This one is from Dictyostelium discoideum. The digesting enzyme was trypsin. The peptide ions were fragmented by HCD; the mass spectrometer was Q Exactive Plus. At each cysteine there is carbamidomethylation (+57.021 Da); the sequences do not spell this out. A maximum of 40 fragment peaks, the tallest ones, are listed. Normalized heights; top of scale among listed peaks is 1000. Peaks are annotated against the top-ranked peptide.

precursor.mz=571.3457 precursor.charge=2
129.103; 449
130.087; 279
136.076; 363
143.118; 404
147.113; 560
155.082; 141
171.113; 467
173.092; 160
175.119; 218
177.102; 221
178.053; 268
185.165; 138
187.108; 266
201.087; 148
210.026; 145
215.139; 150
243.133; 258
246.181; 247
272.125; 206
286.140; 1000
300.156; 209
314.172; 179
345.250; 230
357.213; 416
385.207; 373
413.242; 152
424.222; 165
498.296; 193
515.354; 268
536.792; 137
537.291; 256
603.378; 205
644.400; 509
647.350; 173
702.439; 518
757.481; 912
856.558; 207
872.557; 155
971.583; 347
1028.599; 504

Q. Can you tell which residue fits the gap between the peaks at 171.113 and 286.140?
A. The gap equals 115.027 and corresponds to aspartate (D), which has a residue mass of 115.027.

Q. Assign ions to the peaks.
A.
mz,ion
286.14,b3
757.48,y7
147.11,y1
644.40,y6
1028.60,y10
171.11,b2
129.10,y1-18
357.21,a4
143.12,a2
385.21,b4
971.58,y9
130.09,y1-17
515.35,y5
243.13,int(LE)
246.18,y2
345.25,y3
300.16,int(EAV)
856.56,y8
272.13,int(GDV)
498.30,b5
314.17,int(LEA)
173.09,int(EA-28)
413.24,int(VLEA)
215.14,int(LE-28)
201.09,int(EA)

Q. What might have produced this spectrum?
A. IGDVLEAVVVK, probability 99%

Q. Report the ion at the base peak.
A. Ion: b3. m/z: 286.140. Corresponds to the first 3 residues (IGD), charge 1+.

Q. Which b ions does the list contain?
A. b2, b3, b4 and b5.